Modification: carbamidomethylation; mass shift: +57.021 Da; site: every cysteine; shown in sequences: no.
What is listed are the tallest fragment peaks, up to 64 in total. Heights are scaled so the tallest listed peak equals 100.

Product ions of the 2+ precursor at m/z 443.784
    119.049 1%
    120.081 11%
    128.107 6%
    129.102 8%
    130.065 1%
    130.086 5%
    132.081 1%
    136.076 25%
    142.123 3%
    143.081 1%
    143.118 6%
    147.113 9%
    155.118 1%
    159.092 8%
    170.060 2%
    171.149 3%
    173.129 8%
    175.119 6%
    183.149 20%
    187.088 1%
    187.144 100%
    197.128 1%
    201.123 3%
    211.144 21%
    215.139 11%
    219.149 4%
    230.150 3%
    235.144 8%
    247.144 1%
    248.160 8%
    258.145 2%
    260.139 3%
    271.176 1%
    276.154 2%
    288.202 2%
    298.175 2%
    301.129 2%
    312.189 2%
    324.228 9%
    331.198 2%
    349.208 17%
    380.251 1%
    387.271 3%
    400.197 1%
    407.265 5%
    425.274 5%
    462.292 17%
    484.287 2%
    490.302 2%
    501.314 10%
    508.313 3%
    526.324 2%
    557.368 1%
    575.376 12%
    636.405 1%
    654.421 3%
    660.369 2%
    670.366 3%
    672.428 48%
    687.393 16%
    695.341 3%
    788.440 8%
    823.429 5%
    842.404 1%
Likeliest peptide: TLPLLTTK
Chance of being right: 99%
Molecular formula: C41H75N9O12 | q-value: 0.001 | Precursor neutral mass: 885.553 Da
Identified fragments: y1-H2O at 129.102, y1-NH3 at 130.086, y1 at 147.113, int. LP-CO at 183.149, a2 at 187.144, b2-H2O at 197.128, int. LP at 211.144, b2 at 215.139, y2-H2O at 230.150, y2 at 248.160, b3 at 312.189, int. LPL at 324.228, y3-H2O at 331.198, y3 at 349.208, b4-H2O at 407.265, b4 at 425.274, y4 at 462.292, int. PLLTT at 526.324, y5-H2O at 557.368, y5 at 575.376, y6-H2O at 654.421, y6 at 672.428

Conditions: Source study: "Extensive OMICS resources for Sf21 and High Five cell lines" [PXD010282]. Species in the dataset: Spodoptera frugiperda and Trichoplusia ni. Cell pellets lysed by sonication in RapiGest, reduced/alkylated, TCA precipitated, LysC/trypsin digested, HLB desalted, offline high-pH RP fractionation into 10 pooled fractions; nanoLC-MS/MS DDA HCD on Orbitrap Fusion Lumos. The sample: strain: Sf21; material: cells; extract: tryptic peptides, high pH reversed-phase prefractionated; method: MaxQuant Andromeda peak list, HCD FTMS. Proteins were cut into peptides with trypsin. Where isotope peaks gave a fragment's charge, it was converted to its singly charged m/z.